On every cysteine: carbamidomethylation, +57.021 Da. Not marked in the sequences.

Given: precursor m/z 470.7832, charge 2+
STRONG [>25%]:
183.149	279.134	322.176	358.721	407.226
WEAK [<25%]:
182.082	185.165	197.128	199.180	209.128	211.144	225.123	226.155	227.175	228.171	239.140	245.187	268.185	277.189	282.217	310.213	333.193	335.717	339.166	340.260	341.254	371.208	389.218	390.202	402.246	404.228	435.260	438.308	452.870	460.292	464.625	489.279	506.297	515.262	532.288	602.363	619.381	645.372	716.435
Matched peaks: 358.721 y6(2+), 279.134 y2, 407.226 y3, 322.176 b3, 183.149 int. LP-28, 506.297 y4, 619.381 y5, 211.144 int. LP, 197.128 a2, 226.155 int. KP, 435.260 b4, 716.435 y6, 310.213 int. PLV, 438.308 int. PLVK, 389.218 y3-18, 228.171 int. VK, 225.123 b2, 341.254 int. LVK, 390.202 y3-17, 182.082 y1
Peptide call: (pyro)-QLPLVKPY (99%)
Modified residues: cyclisation to pyroglutamate on the N-terminus
Chemical formula: C47H73N9O11
Precursor error: +9.4 ppm
Matched intensity: 81%
Cleavages seen: 6 of 7
Residues whose order the peaks leave open: Q1-L2

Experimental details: The sample comes from Homo sapiens. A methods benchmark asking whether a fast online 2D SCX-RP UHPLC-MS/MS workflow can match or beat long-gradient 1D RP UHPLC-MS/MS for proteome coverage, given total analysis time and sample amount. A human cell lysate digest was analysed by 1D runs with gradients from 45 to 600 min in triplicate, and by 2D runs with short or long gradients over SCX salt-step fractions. Sample details: run type: fraction series; material: cell lysate tryptic digest; method: 2D SCX-RP UHPLC-MS/MS, long gradients; fraction: SCX 5 mM salt step. For these spectra the fragmentation method was HCD.